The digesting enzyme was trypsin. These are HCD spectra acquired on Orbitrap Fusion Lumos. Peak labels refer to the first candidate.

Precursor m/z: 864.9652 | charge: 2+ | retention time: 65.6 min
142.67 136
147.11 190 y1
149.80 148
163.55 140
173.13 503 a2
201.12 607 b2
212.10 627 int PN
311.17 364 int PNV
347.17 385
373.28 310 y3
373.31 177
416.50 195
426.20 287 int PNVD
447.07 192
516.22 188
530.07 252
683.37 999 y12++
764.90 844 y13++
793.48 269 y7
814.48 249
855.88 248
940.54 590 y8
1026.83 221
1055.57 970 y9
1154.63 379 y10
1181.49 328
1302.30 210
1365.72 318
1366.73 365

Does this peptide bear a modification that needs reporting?
Nope.

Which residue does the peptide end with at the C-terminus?
Residue: lysine (K).

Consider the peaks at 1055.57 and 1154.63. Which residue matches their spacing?
They sit 99.06 apart, and that matches valine (V) (residue mass 99.07).

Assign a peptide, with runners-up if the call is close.
1) SLYPNVDFYSGIILK [99%]

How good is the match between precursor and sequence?
Compared with the calculated m/z (864.9640), the error amounts to +1.4 ppm.